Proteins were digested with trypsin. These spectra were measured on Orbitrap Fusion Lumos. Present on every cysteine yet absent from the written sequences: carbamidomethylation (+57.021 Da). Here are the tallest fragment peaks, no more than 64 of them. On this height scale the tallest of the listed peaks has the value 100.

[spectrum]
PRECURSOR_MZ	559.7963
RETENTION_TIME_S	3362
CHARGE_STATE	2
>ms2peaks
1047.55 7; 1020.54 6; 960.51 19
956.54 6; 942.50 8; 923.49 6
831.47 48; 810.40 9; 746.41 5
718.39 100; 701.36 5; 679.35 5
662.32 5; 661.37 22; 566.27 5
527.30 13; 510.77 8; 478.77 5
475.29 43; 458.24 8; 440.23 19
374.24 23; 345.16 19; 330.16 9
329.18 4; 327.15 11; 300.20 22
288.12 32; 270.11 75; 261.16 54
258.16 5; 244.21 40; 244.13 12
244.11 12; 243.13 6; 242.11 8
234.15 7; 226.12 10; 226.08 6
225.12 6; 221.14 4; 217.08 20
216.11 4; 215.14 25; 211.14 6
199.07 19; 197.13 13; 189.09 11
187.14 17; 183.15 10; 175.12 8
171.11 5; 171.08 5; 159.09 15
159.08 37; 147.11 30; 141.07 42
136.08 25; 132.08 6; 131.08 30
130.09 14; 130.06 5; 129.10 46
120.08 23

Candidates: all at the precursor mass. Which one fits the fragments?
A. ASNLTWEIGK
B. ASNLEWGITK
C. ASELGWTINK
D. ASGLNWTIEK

Best fit: C

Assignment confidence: 99%
Labelled peaks:
718.39 → y(6)
270.11 → b(3)-H2O
261.16 → y(2)
831.47 → y(7)
129.10 → y(1)-H2O
475.29 → y(4)
141.07 → b(2)-H2O
159.08 → b(2)
288.12 → b(3)
131.08 → a(2)
147.11 → y(1)
215.14 → int(TI)
374.24 → y(3)
661.37 → y(5)
217.08 → int(SE)
199.07 → int(SE-H2O)
345.16 → int(GWT)
960.51 → y(8)
187.14 → int(TI-CO)
159.09 → Imm-W
130.09 → y(1)-NH3
197.13 → int(TI-H2O)
244.13 → y(2)-NH3
244.11 → int(GW)
327.15 → int(GWT-H2O)
189.09 → int(SE-CO)
330.16 → int(SEL)
458.24 → int(LGWT)
942.50 → y(8)-H2O
1047.55 → y(9)
225.12 → int(EL-H2O)
243.13 → int(EL)
701.36 → y(6)-NH3
171.11 → int(LG)
216.11 → int(GW-CO)
329.18 → int(TIN)